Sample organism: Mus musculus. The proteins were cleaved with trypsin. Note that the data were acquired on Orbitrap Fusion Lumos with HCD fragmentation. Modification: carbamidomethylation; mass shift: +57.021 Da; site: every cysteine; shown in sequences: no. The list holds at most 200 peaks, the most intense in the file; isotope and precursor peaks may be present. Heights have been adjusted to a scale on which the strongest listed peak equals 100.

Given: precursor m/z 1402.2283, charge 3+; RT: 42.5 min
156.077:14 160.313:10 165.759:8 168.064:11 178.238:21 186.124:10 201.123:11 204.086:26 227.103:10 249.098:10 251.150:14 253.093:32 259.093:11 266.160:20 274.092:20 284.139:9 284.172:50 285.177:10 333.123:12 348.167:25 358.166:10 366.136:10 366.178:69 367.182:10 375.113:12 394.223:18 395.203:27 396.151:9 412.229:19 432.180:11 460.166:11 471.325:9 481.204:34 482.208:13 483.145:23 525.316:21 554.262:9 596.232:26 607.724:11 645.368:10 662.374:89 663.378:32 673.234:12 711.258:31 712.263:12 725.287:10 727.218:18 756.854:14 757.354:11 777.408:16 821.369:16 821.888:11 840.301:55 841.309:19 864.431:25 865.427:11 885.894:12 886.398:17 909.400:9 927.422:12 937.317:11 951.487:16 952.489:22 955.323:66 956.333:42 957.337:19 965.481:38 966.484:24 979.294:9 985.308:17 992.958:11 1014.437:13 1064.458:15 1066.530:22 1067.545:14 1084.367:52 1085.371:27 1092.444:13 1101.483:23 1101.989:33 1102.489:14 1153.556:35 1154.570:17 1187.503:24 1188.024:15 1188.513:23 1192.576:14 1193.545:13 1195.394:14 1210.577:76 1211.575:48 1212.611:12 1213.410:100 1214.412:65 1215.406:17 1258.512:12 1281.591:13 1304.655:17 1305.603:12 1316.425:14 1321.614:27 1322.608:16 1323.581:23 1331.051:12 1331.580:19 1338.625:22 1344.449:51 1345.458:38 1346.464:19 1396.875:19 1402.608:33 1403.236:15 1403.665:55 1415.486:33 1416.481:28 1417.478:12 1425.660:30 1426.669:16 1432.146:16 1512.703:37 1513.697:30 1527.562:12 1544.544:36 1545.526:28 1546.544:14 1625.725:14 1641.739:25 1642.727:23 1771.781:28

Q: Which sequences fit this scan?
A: DLHDDDEDEEMAETADGDSMNVEESSQGSTTSDHLQHK, 99%

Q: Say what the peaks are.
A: a2 = 201.123, LH internal = 251.150, HD internal = 253.093, EE internal = 259.093, y2-H2O = 266.160, y2 = 284.172, y2 M+1 = 285.177, SMN internal = 333.123, b3-H2O = 348.167, b3 = 366.178, b3 M+1 = 367.182, DGDS internal = 375.113, y3-NH3 = 395.203, y3 = 412.229, b4 = 481.204, b4 M+1 = 482.208, HDDD internal = 483.145, y4 = 525.316, b5 = 596.232, y5 = 662.374, y5 M+1 = 663.378, b6 = 711.258, b6 M+1 = 712.263, y14^2 = 756.854, y14^2 M+1 = 757.354, y6 = 777.408, y15^2 = 821.369, b7 = 840.301, b7 M+1 = 841.309, y7 = 864.431, y7 M+1 = 865.427, y16^2 = 885.894, y16^2 M+1 = 886.398, b8-H2O = 937.317, b8 = 955.323, b8 M+1 = 956.333, b8 M+2 = 957.337, y8 = 965.481, y8 M+1 = 966.484, y9 = 1066.530, b9 = 1084.367, b9 M+1 = 1085.371, y20^2 = 1101.483, y20^2 M+1 = 1101.989, y20^2 M+2 = 1102.489, y10 = 1153.556, y22^2 = 1187.503, y11-H2O = 1192.576, y11-NH3 = 1193.545, b10-H2O = 1195.394, y11 = 1210.577, y11 M+1 = 1211.575, b10 = 1213.410, b10 M+1 = 1214.412, b10 M+2 = 1215.406, y12-NH3 = 1321.614, y12-NH3 M+1 = 1322.608, y25^2 = 1331.051, y12 = 1338.625, b11 = 1344.449, b11 M+1 = 1345.458, b11 M+2 = 1346.464, b12 = 1415.486, b12 M+1 = 1416.481, b12 M+2 = 1417.478, y13 = 1425.660, y13 M+1 = 1426.669, y14 = 1512.703, y14 M+1 = 1513.697, b13 = 1544.544, y15 = 1641.739

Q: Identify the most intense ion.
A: m/z 1213.410: b10, the first 10 residues (DLHDDDEDEE), charge 1+.

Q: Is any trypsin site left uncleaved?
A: There are none.